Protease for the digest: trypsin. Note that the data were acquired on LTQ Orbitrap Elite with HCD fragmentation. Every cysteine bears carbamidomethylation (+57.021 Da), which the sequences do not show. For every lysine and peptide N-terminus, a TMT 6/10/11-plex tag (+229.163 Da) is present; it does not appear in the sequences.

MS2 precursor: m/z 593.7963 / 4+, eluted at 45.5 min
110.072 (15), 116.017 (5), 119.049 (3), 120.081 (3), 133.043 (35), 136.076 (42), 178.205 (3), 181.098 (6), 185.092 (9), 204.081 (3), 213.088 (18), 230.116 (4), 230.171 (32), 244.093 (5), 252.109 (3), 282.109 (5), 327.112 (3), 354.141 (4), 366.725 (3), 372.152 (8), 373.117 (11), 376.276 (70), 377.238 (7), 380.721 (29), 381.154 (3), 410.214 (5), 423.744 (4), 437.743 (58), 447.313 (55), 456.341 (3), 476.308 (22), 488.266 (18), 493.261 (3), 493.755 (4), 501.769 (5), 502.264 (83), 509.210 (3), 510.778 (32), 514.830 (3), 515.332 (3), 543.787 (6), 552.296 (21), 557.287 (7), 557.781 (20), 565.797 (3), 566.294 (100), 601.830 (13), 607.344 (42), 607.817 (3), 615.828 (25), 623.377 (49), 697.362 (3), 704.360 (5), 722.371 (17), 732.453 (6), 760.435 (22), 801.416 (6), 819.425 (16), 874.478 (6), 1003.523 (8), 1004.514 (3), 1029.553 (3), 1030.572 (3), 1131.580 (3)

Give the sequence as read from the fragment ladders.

In neutral form, the 4+ precursor at m/z 593.7963 has a mass of 2371.156 Da.

The y series is read from the C-terminus and starts from water plus a proton (19.018):
y1 376.276: +357.258 = K(+229.16)
y2 447.313: +71.037 = A
y3 607.344: +160.031 = C(+57.02)
y4 722.371: +115.027 = D
y5 819.425: +97.054 = P
The whole peptide (MH+) lies 1552.74 above the last y ion, matching residues left unassigned

The b series is read from the N-terminus and starts from a proton (1.007):
b1 377.238: +376.231 = F with the terminal +229.16
b2 476.308: +99.070 = V
b3 623.377: +147.069 = F
b4 760.435: +137.058 = H
b5 874.478: +114.043 = N
b6 1003.523: +129.045 = E
b7 1131.580: +128.057 = Q

Between the cleavages of b 1131.580 and y 819.425, by the precursor mass: 422.17 = residues left unassigned

So far the sequence reads FVFHNEQ<gap 422.17>PDCAK, with masses in place of the unread parts.

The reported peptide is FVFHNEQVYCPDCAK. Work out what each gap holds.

VYC(+57.02) accounts for the 422.17 gap (calc. 422.162).
Calculated mass 2371.150 Da; observed 2371.156 Da.

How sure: confident, 99%
What each peak is: 110.072 H immonium; 120.081 F immonium; 133.043 C(cam) immonium; 136.076 Y immonium; 185.092 internal PD-CO; 213.088 internal PD; 230.171 tag ion; 244.093 internal NE; 252.109 internal HN; 354.141 internal NEQ-H2O; 372.152 internal NEQ; 373.117 internal CPD; 376.276 y1; 377.238 b1; 380.721 b4++; 381.154 internal HNE; 410.214 y5++; 437.743 b5++; 447.313 y2; 476.308 b2; 493.261 b6-H2O++; 493.755 b6-NH3++; 502.264 b6++; 509.210 internal HNEQ; 557.287 b7-H2O++; 557.781 b7-NH3++; 566.294 b7++; 607.344 y3; 615.828 b8++; 623.377 b3; 697.362 b9++; 704.360 y4-H2O; 722.371 y4; 760.435 b4; 801.416 y5-H2O; 819.425 y5; 874.478 b5; 1003.523 b6; 1131.580 b7